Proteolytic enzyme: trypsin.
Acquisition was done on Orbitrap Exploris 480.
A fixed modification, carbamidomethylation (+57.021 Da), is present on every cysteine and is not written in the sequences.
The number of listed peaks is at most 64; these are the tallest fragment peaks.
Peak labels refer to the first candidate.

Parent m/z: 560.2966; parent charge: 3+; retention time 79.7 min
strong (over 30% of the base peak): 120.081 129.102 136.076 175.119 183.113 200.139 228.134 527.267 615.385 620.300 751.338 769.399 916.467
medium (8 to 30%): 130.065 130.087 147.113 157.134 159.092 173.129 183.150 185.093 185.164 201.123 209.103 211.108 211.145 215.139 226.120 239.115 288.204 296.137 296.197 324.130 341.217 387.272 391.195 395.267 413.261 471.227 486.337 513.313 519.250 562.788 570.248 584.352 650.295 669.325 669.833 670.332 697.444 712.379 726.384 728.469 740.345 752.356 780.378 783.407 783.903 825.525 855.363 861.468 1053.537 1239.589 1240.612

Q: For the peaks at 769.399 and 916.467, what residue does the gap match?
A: The distance between the peaks is 147.068, which fits the residue mass of phenylalanine (F), 147.068.

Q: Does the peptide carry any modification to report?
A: Reportable modification: yes; deamidation on N5.

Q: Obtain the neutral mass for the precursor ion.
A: 1677.868 Da, which is the difference m/z − 1.00728 multiplied by 3.

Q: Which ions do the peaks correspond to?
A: y1 at 175.119, y5 at 712.379, y6 at 769.399, y7 at 916.467, y8^2 at 527.267, y9^2 at 562.788, y10 at 1239.589, y10^2 at 620.300, y11^2 at 669.833, b2 at 228.134, b3 at 341.217, b2-17 at 211.108, a2 at 200.139, int. AH at 209.103, int. N(deam)AH at 324.130, int. NLY at 391.195, F immonium at 120.081, Y immonium at 136.076, y11^2 M+1 at 670.332

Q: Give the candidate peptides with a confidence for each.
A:
#1 LNIVN(deam)AHFGFNLYR, probability 98%

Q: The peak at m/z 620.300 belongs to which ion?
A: m/z 620.300 corresponds to y10^2, i.e. the last 10 residues (NAHFGFNLYR), charge 2+.

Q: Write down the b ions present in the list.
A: b2 and b3.

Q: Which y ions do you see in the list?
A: y1, y5, y6, y7, y8, y9, y10 and y11.